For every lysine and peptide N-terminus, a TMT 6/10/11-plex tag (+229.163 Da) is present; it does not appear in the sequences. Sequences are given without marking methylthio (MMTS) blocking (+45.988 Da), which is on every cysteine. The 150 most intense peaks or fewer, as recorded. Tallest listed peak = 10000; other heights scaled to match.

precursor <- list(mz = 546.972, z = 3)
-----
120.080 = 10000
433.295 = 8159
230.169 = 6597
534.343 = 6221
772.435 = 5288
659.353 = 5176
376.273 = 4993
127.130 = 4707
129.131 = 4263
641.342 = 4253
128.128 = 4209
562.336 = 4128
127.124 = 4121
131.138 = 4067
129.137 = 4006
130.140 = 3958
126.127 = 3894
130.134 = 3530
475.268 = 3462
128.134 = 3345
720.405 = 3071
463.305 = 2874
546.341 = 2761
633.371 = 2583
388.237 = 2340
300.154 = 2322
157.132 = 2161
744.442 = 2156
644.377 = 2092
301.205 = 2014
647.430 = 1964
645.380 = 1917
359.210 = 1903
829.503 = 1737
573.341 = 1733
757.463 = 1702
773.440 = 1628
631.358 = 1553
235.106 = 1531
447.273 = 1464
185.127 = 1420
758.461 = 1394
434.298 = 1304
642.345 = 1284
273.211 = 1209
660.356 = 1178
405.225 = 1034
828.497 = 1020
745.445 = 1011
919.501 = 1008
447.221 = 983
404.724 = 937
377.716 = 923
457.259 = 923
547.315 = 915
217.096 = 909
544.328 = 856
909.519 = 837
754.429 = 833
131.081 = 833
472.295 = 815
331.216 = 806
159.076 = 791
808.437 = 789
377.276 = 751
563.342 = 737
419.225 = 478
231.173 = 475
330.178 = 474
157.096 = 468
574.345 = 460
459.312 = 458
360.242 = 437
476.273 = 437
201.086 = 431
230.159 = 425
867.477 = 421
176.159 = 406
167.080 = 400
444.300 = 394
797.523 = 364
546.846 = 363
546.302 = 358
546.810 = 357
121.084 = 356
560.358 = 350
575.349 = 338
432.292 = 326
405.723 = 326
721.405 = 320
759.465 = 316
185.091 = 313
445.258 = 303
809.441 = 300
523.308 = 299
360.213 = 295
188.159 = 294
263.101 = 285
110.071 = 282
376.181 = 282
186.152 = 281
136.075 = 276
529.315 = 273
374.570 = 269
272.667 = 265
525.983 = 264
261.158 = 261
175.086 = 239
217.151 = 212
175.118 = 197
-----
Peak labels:
  120.080 immonium F
  121.084 immonium F isotope
  126.127 reporter ion
  127.124 reporter ion
  127.130 reporter ion
  128.128 reporter ion
  128.134 reporter ion
  129.131 reporter ion
  129.137 reporter ion
  130.134 reporter ion
  130.140 reporter ion
  131.081 SA-CO internal
  131.138 reporter ion
  157.096 SP-CO internal
  159.076 SA internal
  167.080 SP-H2O internal
  185.091 SP internal
  201.086 AE internal
  217.096 FS-H2O internal
  217.151 y2++
  230.169 intact tag
  231.173 intact tag isotope
  235.106 FS internal
  261.158 LF internal
  272.667 y3-H2O++
  273.211 a1
  301.205 b1
  360.242 a2
  376.273 y1
  377.276 y1 isotope
  388.237 b2
  419.225 LFSA internal
  433.295 y2
  434.298 y2 isotope
  447.273 a3
  457.259 b3-H2O
  475.268 b3
  476.273 b3 isotope
  544.328 y3-H2O
  562.336 y3
  563.342 y3 isotope
  631.358 a5
  633.371 y4
  641.342 b5-H2O
  642.345 b5-H2O isotope
  659.353 b5
  660.356 b5 isotope
  720.405 y5
  721.405 y5 isotope
  744.442 a6
  745.445 a6 isotope
  754.429 b6-H2O
  772.435 b6
  773.440 b6 isotope
  867.477 y6
  919.501 b7
Sequences that fit: {"ASSPSLFSAEGK": 0.99}
Mods: only the fixed ones
Molecular formula: C67[13C]8H121N15[15N]2O23
Monoisotopic mass: 1637.9030 Da
Explained intensity: 72%
Source protein: SH3 domain-containing kinase-binding protein 1 (Sh3kbp1, Q925Q9)
Protein positions: 629-640
Residues whose order the peaks leave open: P4-S5
Probable co-eluting peptide: EITALAPSTM[Oxidation]K [z=3] - b2 472.295, y2 523.308, b3 573.341, b4 644.377, b5 757.463, y5 808.437, b6 828.497

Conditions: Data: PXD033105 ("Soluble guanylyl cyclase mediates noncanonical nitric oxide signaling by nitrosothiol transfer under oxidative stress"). The study's record names Mus musculus and Rattus norvegicus. The sample was digested using trypsin. Run on Q Exactive HF.